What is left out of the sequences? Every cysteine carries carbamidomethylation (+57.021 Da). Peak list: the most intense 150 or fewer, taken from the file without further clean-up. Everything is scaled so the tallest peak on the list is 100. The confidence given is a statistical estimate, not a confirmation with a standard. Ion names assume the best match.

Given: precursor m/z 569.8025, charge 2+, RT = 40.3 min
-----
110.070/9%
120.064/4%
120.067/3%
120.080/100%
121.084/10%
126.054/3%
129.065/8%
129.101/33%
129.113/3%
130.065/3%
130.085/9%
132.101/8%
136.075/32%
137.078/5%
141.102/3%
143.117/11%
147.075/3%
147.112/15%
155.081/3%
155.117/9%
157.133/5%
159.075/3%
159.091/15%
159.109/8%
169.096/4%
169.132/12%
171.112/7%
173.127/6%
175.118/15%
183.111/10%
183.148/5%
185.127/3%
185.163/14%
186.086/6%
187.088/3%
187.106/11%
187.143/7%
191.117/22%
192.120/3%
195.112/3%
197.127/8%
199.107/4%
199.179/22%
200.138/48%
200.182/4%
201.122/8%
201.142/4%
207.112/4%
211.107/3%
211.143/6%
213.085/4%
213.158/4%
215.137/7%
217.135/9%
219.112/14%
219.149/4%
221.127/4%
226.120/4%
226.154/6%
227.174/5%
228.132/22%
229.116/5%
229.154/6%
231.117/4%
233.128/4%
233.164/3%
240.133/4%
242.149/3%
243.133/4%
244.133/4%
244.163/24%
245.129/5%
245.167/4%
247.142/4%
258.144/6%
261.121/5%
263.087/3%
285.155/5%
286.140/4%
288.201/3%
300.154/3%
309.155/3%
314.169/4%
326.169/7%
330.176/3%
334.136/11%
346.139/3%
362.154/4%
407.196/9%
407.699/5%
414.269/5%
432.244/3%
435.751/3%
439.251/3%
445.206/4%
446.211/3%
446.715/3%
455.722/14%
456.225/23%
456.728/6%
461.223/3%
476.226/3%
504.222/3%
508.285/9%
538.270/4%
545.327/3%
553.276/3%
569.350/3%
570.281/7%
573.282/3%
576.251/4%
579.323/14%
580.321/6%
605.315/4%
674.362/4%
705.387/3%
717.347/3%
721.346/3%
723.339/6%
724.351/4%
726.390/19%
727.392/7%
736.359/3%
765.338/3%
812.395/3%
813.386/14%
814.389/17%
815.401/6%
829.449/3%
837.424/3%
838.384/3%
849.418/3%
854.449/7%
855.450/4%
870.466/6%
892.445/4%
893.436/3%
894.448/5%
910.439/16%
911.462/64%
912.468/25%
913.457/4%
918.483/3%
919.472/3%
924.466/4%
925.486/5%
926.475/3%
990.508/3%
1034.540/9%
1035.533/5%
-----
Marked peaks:
* 120.080 = immonium F
* 121.084 = immonium F isotope
* 129.113 = immonium R
* 136.075 = immonium Y
* 137.078 = immonium Y isotope
* 175.118 = y(1)
* 200.138 = a(2)
* 201.142 = a(2) isotope
* 211.107 = b(2)-NH3
* 228.132 = b(2)
* 285.155 = b(3)
* 288.201 = y(2)
* 508.285 = y(4)
* 579.323 = y(5)
* 580.321 = y(5) isotope
* 726.390 = y(6)
* 727.392 = y(6) isotope
* 837.424 = y(7)-NH3
* 854.449 = y(7)
* 855.450 = y(7) isotope
* 894.448 = y(8)-NH3
* 911.462 = y(8)
* 912.468 = y(8) isotope
Match: NLGQFAGYLR
Certainty: 99%
Mods: none; Formula: C52H79N15O14; Calculated monoisotopic mass: 1137.5931 Da; Explained intensity: 34%; Cleavages seen: 7 of 9; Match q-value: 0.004

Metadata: The study tests how 312 therapeutic compounds affect the metaproteomes of six ex vivo cultured human gut microbiota, looking at functional redundancy and antimicrobial resistance proteins. This deposit holds two label-free runs from the drug-screen plates. The sample: organism: human gut metagenome; material: feces (ex vivo cultured gut microbiota). Proteins were proteolysed with trypsin. For these measurements the instrument was Orbitrap Exploris 480 and fragmentation was done by HCD.